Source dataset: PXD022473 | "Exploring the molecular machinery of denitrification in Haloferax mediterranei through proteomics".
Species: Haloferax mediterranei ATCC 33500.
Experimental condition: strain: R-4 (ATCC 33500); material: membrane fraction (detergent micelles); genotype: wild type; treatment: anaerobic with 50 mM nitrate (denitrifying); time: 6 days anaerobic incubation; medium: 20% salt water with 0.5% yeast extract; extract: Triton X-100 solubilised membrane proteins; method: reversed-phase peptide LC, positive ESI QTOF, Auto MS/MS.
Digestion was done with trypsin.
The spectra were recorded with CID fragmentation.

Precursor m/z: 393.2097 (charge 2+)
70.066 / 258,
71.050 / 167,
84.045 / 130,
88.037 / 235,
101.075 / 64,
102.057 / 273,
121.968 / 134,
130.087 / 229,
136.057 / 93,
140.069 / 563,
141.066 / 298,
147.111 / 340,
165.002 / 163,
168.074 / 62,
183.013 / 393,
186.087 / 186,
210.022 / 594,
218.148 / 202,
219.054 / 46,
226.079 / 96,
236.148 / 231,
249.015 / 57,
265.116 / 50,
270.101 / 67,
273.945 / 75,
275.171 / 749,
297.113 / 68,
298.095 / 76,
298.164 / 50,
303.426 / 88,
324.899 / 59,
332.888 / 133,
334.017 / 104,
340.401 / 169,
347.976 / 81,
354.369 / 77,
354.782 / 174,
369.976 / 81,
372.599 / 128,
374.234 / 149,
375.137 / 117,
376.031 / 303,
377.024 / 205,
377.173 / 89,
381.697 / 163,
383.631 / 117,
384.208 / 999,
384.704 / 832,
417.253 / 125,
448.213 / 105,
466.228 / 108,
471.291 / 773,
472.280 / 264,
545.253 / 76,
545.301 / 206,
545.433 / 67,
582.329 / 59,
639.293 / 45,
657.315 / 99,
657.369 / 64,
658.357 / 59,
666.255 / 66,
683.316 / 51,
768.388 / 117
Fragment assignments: 147.111 -> y1; 218.148 -> y2; 275.171 -> y3; 374.234 -> y4; 471.291 -> y5; 236.148 -> y5++; 657.369 -> y7; 186.087 -> b2; 130.087 -> y1-NH3; 582.329 -> y6-H2O; 168.074 -> b2-H2O; 384.208 -> precursor-H2O++; 384.704 -> precursor-NH3++; 70.066 -> imm. P; 84.045 -> imm. E-H2O
What it could be:
1) QGEPVGAK - 99%
Formula: C33H56N10O12; Matched intensity: 43%; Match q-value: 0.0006; From protein: Large ribosomal subunit protein uL5 (rpl5, P50557); Measured neutral mass: 784.405 Da; Order not shown by the fragments: none